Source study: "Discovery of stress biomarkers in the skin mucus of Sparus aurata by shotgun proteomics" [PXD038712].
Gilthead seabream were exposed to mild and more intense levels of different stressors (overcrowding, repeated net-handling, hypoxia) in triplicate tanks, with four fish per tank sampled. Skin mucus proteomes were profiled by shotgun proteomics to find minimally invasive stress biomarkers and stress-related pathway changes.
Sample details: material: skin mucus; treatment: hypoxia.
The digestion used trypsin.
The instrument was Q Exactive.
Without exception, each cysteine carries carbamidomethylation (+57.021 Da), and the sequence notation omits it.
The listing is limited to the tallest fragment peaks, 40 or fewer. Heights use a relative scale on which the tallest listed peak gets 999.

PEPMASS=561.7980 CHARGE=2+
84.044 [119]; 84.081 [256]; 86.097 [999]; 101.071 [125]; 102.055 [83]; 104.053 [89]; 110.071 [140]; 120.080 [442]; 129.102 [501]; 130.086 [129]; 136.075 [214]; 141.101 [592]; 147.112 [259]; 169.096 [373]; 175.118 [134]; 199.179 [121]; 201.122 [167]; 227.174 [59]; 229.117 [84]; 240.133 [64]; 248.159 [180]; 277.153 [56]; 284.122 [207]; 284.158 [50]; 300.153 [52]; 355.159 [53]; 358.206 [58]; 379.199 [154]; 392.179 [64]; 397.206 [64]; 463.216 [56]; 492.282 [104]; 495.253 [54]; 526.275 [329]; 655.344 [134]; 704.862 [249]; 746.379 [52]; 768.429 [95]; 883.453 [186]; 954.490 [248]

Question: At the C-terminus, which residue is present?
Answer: Lysine [K].

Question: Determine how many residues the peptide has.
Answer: The peptide is 10 residues long.

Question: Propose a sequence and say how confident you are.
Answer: APADLYLMTK
Reliability: high

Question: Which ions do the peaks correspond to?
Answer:
| m/z | ion |
|---|---|
| 147.112 | y1 |
| 248.159 | y2 |
| 379.199 | y3 |
| 492.282 | y4 |
| 655.344 | y5 |
| 768.429 | y6 |
| 883.453 | y7 |
| 954.490 | y8 |
| 526.275 | y9²⁺ |
| 169.096 | b2 |
| 240.133 | b3 |
| 355.159 | b4 |
| 129.102 | y1-H2O |
| 130.086 | y1-NH3 |
| 141.101 | a2 |
| 201.122 | DL-CO internal |
| 229.117 | DL internal |
| 277.153 | LY internal |
| 284.122 | PAD internal |
| 300.153 | ADL internal |
| 392.179 | DLY internal |
| 397.206 | PADL internal |
| 463.216 | ADLY internal |
| 84.081 | immonium K-NH3 |
| 86.097 | immonium L/I |
| 104.053 | immonium M |
| 136.075 | immonium Y |

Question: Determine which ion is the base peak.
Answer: Peak m/z 86.097 -> immonium L/I: the immonium ion of leucine or isoleucine.

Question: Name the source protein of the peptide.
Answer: Argininosuccinate synthase (ASS1, A0A671YR20), residues 228 to 237.